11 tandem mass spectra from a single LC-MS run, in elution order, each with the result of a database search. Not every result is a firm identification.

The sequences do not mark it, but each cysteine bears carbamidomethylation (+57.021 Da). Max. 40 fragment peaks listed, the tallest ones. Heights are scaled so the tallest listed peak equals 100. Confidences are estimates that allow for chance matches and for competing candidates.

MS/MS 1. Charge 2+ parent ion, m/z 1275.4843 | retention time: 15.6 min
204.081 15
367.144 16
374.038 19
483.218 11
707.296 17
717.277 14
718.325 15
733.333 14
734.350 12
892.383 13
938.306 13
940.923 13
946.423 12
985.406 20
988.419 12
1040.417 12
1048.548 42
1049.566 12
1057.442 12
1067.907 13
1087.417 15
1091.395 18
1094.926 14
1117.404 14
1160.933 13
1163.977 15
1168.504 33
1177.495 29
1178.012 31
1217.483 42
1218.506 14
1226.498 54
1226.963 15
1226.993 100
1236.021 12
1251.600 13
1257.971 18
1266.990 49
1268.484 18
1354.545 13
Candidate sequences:
1) ET(+79.97)TCSKESNEELTES(+79.97)CETKK (speculative, 10%)
2) ET(+79.97)TCSKESNEELTESCET(+79.97)KK (speculative, 10%)
3) ETTCS(+79.97)KESNEELTES(+79.97)CETKK (speculative, 5%)
4) ETTCS(+79.97)KESNEELTESCET(+79.97)KK (speculative, 5%)
The doubt is over which residue is modified.
Precursor neutral mass: 2548.954 Da
Explained peaks, taking the likeliest candidate: 734.350 -> y6-H3PO4 | 940.923 -> y16-H3PO4++ | 1117.404 -> b9 | 1226.498 -> prec-H3PO4++ | 1226.993 -> prec-H3PO4++ isotope | 1266.990 -> prec-NH3++

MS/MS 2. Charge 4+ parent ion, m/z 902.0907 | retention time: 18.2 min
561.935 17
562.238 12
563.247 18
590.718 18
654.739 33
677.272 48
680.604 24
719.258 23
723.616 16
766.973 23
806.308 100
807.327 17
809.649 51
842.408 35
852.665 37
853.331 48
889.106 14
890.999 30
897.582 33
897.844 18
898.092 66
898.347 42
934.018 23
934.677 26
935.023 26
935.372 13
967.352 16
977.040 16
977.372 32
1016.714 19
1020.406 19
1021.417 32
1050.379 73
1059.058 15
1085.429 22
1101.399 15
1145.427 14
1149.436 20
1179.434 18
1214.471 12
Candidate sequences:
1) M(+15.99)HNLHGTKPPPS(+79.97)EGSDEEEEEEDEEDEEER (speculative, 35%)
2) M(+15.99)HNLHGTKPPPSEGS(+79.97)DEEEEEEDEEDEEER (speculative, 30%)
3) M(+15.99)HNLHGT(+79.97)KPPPSEGSDEEEEEEDEEDEEER (speculative, 25%)
The doubt is over which residue is modified.
Precursor neutral mass: 3604.334 Da
Explained peaks, taking the likeliest candidate: 562.238 -> y4 | 654.739 -> y10++ | 677.272 -> y5 | 680.604 -> b18+++ | 719.258 -> y11++ | 723.616 -> b19+++ | 806.308 -> y6 | 809.649 -> b21+++ | 852.665 -> b22+++ | 890.999 -> b23+++ | 897.582 -> prec-H2O++++ | 897.844 -> prec-NH3++++ | 898.092 -> prec-NH3++++ isotope | 898.347 -> prec-NH3++++ 2nd isotope | 934.018 -> b24+++ | 935.372 -> y7 | 967.352 -> y24+++ | 977.040 -> b25+++ | 977.372 -> b25+++ isotope | 1020.406 -> b18++ | 1050.379 -> y8 | 1101.399 -> b28+++ | 1149.436 -> b20++ | 1179.434 -> y9

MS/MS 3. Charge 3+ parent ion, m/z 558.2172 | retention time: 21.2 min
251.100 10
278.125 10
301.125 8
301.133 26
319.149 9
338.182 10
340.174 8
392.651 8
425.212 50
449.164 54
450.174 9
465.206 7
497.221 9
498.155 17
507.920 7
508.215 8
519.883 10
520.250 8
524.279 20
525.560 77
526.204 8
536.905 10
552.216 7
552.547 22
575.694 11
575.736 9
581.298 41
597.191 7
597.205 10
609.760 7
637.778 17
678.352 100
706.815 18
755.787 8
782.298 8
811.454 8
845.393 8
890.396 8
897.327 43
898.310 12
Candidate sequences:
1) YHGHSMS(+79.97)DPGVSYR (fair, 65%)
2) YHGHS(+79.97)MSDPGVSYR (speculative, 30%)
The doubt is over which residue is modified.
Precursor neutral mass: 1671.630 Da
Explained peaks, taking the likeliest candidate: 251.100 -> SY internal | 301.125 -> b2 | 338.182 -> y2 | 425.212 -> y3 | 449.164 -> b8-H3PO4++ | 497.221 -> y9-H3PO4++ | 498.155 -> b8++ | 524.279 -> y4 | 525.560 -> prec-H3PO4+++ | 526.204 -> b10-H3PO4++ | 552.216 -> prec-H2O+++ | 552.547 -> prec-NH3+++ | 575.736 -> b11-H3PO4++ | 581.298 -> y5 | 637.778 -> y12-H3PO4++ | 678.352 -> y6 | 782.298 -> b7-H3PO4 | 897.327 -> b8-H3PO4

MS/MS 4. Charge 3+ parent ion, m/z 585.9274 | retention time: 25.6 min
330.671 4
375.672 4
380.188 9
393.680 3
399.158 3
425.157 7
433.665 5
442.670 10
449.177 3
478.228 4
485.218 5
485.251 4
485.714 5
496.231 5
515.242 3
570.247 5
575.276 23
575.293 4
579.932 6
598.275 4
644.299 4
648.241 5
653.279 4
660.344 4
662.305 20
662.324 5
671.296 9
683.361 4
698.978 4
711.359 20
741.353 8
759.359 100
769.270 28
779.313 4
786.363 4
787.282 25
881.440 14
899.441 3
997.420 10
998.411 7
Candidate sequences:
1) TS(+79.97)SKESSPIPSPTSDR (speculative, 30%)
2) TSS(+79.97)KESSPIPSPTSDR (speculative, 30%)
3) TSSKESS(+79.97)PIPSPTSDR (speculative, 10%)
4) T(+79.97)SSKESSPIPSPTSDR (speculative, 10%)
The doubt is over which residue is modified.
Precursor neutral mass: 1754.760 Da
Explained peaks, taking the likeliest candidate: 380.188 -> y7++ | 393.680 -> b8-H3PO4++ | 433.665 -> b8-H2O++ | 442.670 -> b8++ | 478.228 -> y4 | 485.251 -> y9++ | 515.242 -> b5-H3PO4 | 575.276 -> y5 | 579.932 -> prec-H2O+++ | 644.299 -> y6-H2O | 662.305 -> y6 | 741.353 -> y7-H2O | 759.359 -> y7 | 769.270 -> b7-H2O | 786.363 -> b8-H3PO4 | 787.282 -> b7 | 899.441 -> b9-H3PO4 | 997.420 -> b9

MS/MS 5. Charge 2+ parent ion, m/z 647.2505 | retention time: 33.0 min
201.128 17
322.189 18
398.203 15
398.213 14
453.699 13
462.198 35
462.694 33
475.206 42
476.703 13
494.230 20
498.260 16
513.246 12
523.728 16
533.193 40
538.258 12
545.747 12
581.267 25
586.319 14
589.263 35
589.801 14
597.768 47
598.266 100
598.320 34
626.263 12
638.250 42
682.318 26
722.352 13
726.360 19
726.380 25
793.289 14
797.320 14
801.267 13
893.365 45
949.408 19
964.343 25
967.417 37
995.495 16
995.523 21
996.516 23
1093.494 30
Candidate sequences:
1) DITS(+79.97)DTSGDFR (firm, 98%)
Modified residues: phosphorylation on S4 | Theoretical neutral mass: 1292.4922 Da | Cleavages seen: 6 of 10 | Precursor neutral mass: 1292.486 Da | Order not shown by the fragments: D1-I2, S4-D5, G8-D9, F10-R11
Explained peaks: 322.189 -> y2 | 494.230 -> y4 | 533.193 -> y9++ | 581.267 -> y5 | 598.266 -> prec-H3PO4++ | 638.250 -> prec-H2O++ | 682.318 -> y6 | 964.343 -> y8 | 967.417 -> y9-H3PO4

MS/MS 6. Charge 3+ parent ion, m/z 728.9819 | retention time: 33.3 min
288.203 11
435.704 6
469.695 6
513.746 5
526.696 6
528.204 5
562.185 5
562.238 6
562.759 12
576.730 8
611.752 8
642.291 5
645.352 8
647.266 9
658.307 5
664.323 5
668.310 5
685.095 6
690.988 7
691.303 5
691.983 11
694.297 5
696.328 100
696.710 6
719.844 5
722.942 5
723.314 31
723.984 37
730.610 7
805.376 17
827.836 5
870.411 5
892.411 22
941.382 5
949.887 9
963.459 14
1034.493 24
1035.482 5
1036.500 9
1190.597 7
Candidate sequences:
1) NYS(+79.97)REQHGVAASCLEDLR (fair, 70%)
2) NY(+79.97)SREQHGVAASCLEDLR (speculative, 25%)
The doubt is over which residue is modified.
Precursor neutral mass: 2183.924 Da
Explained peaks, taking the likeliest candidate: 288.203 -> y2 | 526.696 -> b8++ | 562.759 -> b10-H3PO4++ | 611.752 -> b10++ | 645.352 -> y5 | 647.266 -> b11++ | 664.323 -> y12++ | 696.328 -> prec-H3PO4+++ | 719.844 -> y13-NH3++ | 723.314 -> prec-NH3+++ | 805.376 -> y6 | 892.411 -> y7 | 963.459 -> y8 | 1034.493 -> y9 | 1190.597 -> y11

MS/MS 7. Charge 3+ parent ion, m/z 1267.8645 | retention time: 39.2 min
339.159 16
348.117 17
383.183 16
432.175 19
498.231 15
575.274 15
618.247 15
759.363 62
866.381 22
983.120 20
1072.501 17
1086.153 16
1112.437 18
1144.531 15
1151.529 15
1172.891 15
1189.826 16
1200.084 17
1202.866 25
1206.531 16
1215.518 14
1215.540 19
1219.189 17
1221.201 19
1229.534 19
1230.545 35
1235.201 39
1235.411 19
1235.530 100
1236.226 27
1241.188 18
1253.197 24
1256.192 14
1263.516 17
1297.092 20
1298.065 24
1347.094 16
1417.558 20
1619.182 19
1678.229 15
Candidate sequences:
1) M(+15.99)AETVDTSEMVNGATEQRTSSKES(+79.97)S(+79.97)PIPSPTSDR (speculative, 15%)
2) M(+15.99)AETVDTSEMVNGATEQRTSS(+79.97)KESS(+79.97)PIPSPTSDR (speculative, 5%)
3) M(+15.99)AETVDTSEMVNGATEQRTS(+79.97)SKESS(+79.97)PIPSPTSDR (speculative, 5%)
The doubt is over which residue is modified.
Precursor neutral mass: 3800.572 Da
Explained peaks, taking the likeliest candidate: 348.117 -> b3 | 575.274 -> y5 | 759.363 -> y7 | 1230.545 -> y22-H2O++ | 1235.201 -> prec-H3PO4+++ | 1235.530 -> prec-H3PO4+++ isotope | 1297.092 -> y24-H3PO4++ | 1619.182 -> y29-NH3++

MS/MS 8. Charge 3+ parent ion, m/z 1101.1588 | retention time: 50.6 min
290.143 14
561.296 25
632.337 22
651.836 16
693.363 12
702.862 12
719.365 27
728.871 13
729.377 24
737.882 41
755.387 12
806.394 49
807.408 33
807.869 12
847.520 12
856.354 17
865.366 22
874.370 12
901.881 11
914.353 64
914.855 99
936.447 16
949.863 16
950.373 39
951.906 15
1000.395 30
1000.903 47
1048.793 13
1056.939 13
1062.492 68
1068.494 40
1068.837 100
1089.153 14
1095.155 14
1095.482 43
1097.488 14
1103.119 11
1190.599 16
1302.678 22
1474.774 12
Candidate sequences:
1) GTQGPEQQHLLITAPSSSSS(+79.97)S(+79.97)LESSASALDR (speculative, 15%)
2) GTQGPEQQHLLITAPSSSS(+79.97)SS(+79.97)LESSASALDR (speculative, 10%)
3) GTQGPEQQHLLITAPSSS(+79.97)SSS(+79.97)LESSASALDR (speculative, 10%)
4) GTQGPEQQHLLITAPSS(+79.97)SSSS(+79.97)LESSASALDR (speculative, 10%)
The doubt is over which residue is modified.
Precursor neutral mass: 3300.455 Da
Explained peaks, taking the likeliest candidate: 290.143 -> y2 | 561.296 -> y5 | 632.337 -> y6 | 651.836 -> b12++ | 693.363 -> b13-H2O++ | 719.365 -> y7 | 728.871 -> b14-H2O++ | 729.377 -> b14-NH3++ | 737.882 -> b14++ | 806.394 -> y8 | 865.366 -> y17-H3PO4++ | 914.353 -> y17++ | 914.855 -> y17++ isotope | 949.863 -> y18++ | 1000.395 -> y19++ | 1000.903 -> y19++ isotope | 1056.939 -> y20++ | 1068.494 -> prec-H3PO4+++ | 1068.837 -> prec-H3PO4+++ isotope | 1095.155 -> prec-H2O+++ | 1095.482 -> prec-NH3+++ | 1302.678 -> b12 | 1474.774 -> b14

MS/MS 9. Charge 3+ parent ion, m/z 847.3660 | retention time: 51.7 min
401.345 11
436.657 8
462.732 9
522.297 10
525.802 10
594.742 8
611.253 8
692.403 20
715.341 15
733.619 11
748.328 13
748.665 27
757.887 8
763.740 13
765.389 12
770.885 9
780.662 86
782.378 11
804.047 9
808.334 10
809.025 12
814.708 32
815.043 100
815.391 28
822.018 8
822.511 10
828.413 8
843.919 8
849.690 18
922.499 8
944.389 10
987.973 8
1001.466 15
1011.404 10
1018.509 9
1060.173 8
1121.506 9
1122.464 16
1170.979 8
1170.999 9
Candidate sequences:
1) SLPELDRDKS(+79.97)DS(+79.97)DTEGLLFSR (speculative, 35%)
2) S(+79.97)LPELDRDKS(+79.97)DSDTEGLLFSR (speculative, 10%)
3) S(+79.97)LPELDRDKSDS(+79.97)DTEGLLFSR (speculative, 10%)
The doubt is over which residue is modified.
Precursor neutral mass: 2539.076 Da
Explained peaks, taking the likeliest candidate: 522.297 -> y4 | 692.403 -> y6 | 780.662 -> y19+++ | 814.708 -> prec-H3PO4+++ | 922.499 -> y8 | 1121.506 -> y19-H3PO4++

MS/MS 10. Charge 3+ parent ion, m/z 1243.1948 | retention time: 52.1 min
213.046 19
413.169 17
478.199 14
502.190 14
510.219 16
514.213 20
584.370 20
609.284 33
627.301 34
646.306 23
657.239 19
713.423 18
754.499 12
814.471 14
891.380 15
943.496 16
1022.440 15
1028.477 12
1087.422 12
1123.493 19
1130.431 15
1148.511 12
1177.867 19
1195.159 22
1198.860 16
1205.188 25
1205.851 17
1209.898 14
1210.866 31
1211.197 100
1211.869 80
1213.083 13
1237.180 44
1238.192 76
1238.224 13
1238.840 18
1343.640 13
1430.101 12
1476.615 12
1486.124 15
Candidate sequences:
1) EDVSTLIGDDLAS(+79.97)CKDETDESS(+79.97)KEETEPQVLK (speculative, 10%)
2) EDVS(+79.97)TLIGDDLASCKDETDESS(+79.97)KEETEPQVLK (speculative, 10%)
3) EDVSTLIGDDLAS(+79.97)CKDETDES(+79.97)SKEETEPQVLK (speculative, 5%)
4) EDVS(+79.97)TLIGDDLASCKDETDES(+79.97)SKEETEPQVLK (speculative, 5%)
The doubt is over which residue is modified.
Precursor neutral mass: 3726.563 Da
Explained peaks, taking the likeliest candidate: 413.169 -> b4-H2O | 514.213 -> b5-H2O | 627.301 -> b6-H2O | 713.423 -> y6 | 814.471 -> y7 | 891.380 -> b16-H2O++ | 1022.440 -> y17++

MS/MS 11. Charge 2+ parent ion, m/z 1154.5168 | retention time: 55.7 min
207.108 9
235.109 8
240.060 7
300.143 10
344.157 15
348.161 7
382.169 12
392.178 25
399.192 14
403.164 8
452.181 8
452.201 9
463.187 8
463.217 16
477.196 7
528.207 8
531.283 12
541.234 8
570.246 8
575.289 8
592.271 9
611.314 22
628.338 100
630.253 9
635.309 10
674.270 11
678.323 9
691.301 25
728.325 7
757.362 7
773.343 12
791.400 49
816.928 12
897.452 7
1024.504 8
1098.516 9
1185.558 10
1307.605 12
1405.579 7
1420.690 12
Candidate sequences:
1) DLYANNVLS(+79.97)GGTTMYPGIADR (tentative, 40%)
2) DLYANNVLSGGT(+79.97)TMYPGIADR (speculative, 35%)
3) DLYANNVLSGGTT(+79.97)MYPGIADR (speculative, 15%)
The doubt is over which residue is modified.
Precursor neutral mass: 2307.019 Da
Explained peaks, taking the likeliest candidate: 235.109 -> YA internal | 344.157 -> y3-NH3 | 392.178 -> b3 | 463.187 -> YANN internal | 463.217 -> b4 | 531.283 -> y5 | 611.314 -> y6-NH3 | 628.338 -> y6 | 674.270 -> b6-NH3 | 691.301 -> b6 | 773.343 -> b7-NH3 | 791.400 -> y7 | 1307.605 -> y13-H3PO4 | 1405.579 -> y13 | 1420.690 -> y14-H3PO4

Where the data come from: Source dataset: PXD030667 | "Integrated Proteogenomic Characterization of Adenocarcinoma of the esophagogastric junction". Source organism: Homo sapiens. Proteins were digested with trypsin. Note that the instrument was autoflex.